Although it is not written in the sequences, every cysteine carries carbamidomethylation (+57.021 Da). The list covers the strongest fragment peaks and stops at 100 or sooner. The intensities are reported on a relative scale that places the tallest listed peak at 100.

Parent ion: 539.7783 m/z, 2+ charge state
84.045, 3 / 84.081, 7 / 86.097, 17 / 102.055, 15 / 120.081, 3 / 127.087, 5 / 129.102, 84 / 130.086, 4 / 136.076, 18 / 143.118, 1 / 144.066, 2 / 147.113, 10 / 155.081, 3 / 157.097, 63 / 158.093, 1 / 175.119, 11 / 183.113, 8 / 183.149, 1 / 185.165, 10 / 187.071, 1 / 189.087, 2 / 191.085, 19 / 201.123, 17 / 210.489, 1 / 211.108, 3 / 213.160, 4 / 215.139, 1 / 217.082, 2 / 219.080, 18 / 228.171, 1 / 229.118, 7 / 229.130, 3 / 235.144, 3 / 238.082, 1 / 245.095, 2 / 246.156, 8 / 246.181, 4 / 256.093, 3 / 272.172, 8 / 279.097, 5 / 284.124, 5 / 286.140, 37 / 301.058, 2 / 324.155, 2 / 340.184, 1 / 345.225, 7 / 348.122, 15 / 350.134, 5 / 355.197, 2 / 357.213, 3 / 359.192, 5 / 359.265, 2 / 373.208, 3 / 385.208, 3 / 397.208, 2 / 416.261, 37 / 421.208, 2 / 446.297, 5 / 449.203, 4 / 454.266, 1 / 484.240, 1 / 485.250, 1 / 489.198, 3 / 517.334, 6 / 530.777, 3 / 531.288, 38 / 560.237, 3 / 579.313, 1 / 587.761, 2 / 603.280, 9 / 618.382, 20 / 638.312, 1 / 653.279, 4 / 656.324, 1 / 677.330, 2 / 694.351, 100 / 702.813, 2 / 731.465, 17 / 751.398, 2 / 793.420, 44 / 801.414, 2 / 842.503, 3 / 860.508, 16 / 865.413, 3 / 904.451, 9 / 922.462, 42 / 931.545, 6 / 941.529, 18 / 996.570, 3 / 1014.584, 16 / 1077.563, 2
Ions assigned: 175.119 [y1+], 246.156 [y2+], 345.225 [y3+], 416.261 [y4+], 531.288 [y5+], 694.351 [y6+], 793.420 [y7+], 922.462 [y8+], 157.097 [b2+], 286.140 [b3+], 385.208 [b4+], 158.093 [y1-NH3+], 229.130 [y2-NH3+], 677.330 [y6-NH3+], 129.102 [a2+], 357.213 [a4+], 530.777 [prec-H2O++], 187.071 [internal DA], 201.123 [internal VE-CO], 211.108 [internal VE-H2O], 229.118 [internal VE], 279.097 [internal YD], 350.134 [internal YDA], 449.203 [internal VYDA], 84.045 [immonium E-H2O], 102.055 [immonium E], 136.076 [immonium Y]
Putative peptide: GVEVYDAVAR
ID confidence: 0.99
Mods: none
Formula: C47H75N13O16
Theoretical neutral mass: 1077.5455 Da
Precursor mass error: -3.2 ppm
Intensity explained: 63%
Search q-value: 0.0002
Protein: Nickel pincer cofactor biosynthesis protein LarC (NCAV_1612, A0A2K5AT11)
Position in protein: 82-91

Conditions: In terms of species, the sample is from Candidatus Nitrosocaldus cavascurensis. Conditions of this sample: material: cell membrane fraction; medium: freshwater medium with 1 mM ammonium chloride and 1 mM pyruvate; setting: bioreactor batch culture at 68 °C, pH 7.0; extract: n-dodecyl-beta-D-maltoside solubilized membrane proteins, blue-native PAGE gel bands. Proteolytic enzyme: trypsin. The experiment used Q Exactive HF as its mass spectrometer. The software merged each recognised isotope cluster into one peak at charge 1.